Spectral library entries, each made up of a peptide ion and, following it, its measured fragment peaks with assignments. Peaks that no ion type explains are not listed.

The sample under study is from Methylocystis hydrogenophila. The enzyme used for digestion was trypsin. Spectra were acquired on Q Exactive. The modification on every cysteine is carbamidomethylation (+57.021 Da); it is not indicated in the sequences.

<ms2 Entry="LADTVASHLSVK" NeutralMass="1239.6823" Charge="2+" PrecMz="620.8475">
<masses>86.10 110.07 129.10 130.09 147.11 157.13 173.13 185.13 189.09 201.12 217.08 272.16 288.12 300.16 333.21 383.19 401.20 446.30 471.27 528.79 564.31 583.36 611.85 670.39 741.43 840.49 941.54 1056.57 1127.61</masses>
<heights>81 8 26 15 30 61 39 53 8 19 18 11 9 30 18 16 21 10 11 20 26 12 10 34 100 41 24 54 14</heights>
<ann>"imm L/I" "imm H" "y1-H2O" "y1-NH3" "y1" "a2" "internal TV-CO" "b2" "internal DT-CO" "internal TV" "internal DT" "a3" "internal ADT" "b3" "y3" "b4-H2O" "b4" "y4" "y9++" "y10++" "y11++" "y5" "precursor-H2O++" "y6" "y7" "y8" "y9" "y10" "y11"</ann>
</ms2>
How sure: 99%

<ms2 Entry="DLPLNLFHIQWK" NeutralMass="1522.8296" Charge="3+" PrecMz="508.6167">
<masses>110.07 120.08 129.10 130.09 147.11 159.09 183.15 200.14 201.12 211.14 228.13 229.12 325.19 333.19 356.20 432.58 438.27 443.24 444.22 461.25 512.26 526.28 543.30 574.33 599.84 648.37 711.39 722.40 858.46 971.55 1085.59 1198.67</masses>
<heights>7 6 6 3 6 6 29 5 100 12 7 9 15 10 4 24 6 4 4 5 3 3 13 9 15 16 12 5 13 5 13 3</heights>
<ann>"imm H" "imm F" "y1-H2O" "y1-NH3" "y1" "imm W" "internal LP-CO" "internal LN-CO" "a2" "internal LP" "internal LN" "b2" "internal PLN" "y2" "y5++" "y10+++" "internal LPLN" "y3-H2O" "y3-NH3" "y3" "internal NLFH" "internal FHIQ" "y8++" "y4" "y9++" "y10++" "y5" "internal PLNLFH" "y6" "y7" "y8" "y9"</ann>
</ms2>
How sure: 99%

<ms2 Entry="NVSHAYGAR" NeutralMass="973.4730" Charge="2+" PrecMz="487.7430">
<masses>72.08 110.07 175.12 186.12 214.12 225.10 283.14 303.18 337.67 381.19 430.72 466.24 479.23 537.28 674.34 761.37</masses>
<heights>26 35 24 100 33 18 5 5 33 47 12 25 19 47 32 96</heights>
<ann>"imm V" "imm H" "y1" "a2" "b2" "internal SH" "b3-H2O" "y3" "y6++" "y7++" "y8++" "y4" "precursor-NH3++" "y5" "y6" "y7"</ann>
</ms2>
How sure: 99%